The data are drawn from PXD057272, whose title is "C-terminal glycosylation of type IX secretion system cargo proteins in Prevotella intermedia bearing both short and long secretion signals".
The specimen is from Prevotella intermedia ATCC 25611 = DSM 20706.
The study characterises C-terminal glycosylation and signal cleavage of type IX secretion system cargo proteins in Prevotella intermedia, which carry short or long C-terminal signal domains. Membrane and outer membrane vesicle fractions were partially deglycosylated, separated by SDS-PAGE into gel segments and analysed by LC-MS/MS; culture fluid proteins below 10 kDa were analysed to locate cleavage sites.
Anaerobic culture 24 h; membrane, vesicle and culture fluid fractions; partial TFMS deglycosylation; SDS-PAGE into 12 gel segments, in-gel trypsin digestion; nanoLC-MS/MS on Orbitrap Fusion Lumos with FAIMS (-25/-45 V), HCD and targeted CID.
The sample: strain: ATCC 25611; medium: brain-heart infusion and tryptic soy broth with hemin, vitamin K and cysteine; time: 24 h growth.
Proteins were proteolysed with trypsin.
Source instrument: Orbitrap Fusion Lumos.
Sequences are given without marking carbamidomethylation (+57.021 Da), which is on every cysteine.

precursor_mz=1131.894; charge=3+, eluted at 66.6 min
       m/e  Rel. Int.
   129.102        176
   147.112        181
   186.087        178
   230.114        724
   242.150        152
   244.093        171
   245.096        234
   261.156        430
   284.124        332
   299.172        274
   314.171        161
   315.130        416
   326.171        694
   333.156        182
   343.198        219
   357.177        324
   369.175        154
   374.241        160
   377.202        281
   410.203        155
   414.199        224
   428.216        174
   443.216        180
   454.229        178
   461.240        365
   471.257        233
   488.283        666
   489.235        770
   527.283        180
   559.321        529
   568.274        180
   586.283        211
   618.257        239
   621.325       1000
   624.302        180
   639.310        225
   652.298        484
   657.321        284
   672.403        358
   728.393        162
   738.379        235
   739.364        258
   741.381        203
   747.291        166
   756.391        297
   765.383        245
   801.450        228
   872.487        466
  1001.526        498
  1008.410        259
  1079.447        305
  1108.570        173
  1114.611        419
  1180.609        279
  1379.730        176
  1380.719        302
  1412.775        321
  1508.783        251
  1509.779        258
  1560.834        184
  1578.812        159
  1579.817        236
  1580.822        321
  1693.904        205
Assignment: TQLQDAVPM[Oxidation]TSGQEFNAFANLLEAEIANLNK
Match confidence: 99%
Modifications: oxidation on M9
Matched intensity: 60%
Cleavages seen: 17 of 30
Identified fragments:
147.112	y1 +K
261.156	y2 +N
374.241	y3 +L
488.283	y4 +N
559.321	y5 +A
672.403	y6 +I
801.450	y7 +E
872.487	y8 +A
1001.526	y9 +E
1114.611	y10 +L
1412.775	y13 +ANL
230.114	b2 +TQ
343.198	b3 +L
471.257	b4 +Q
586.283	b5 +D
657.321	b6 +A
756.391	b7 +V
129.102	y1-H2O
326.171	b3-NH3
454.229	b4-NH3
568.274	b5-H2O
639.310	b6-H2O
738.379	b7-H2O
739.364	b7-NH3
728.393	a7
186.087	GQ internal
242.150	QL internal
244.093	QD internal
245.096	PM[Oxidation] internal
299.172	ANL internal
314.171	LEA internal
315.130	QDA internal
333.156	FNA internal
357.177	LQD internal
414.199	QDAV internal
428.216	LQDA internal
443.216	LEAE internal
618.257	PM[Oxidation]TSGQ internal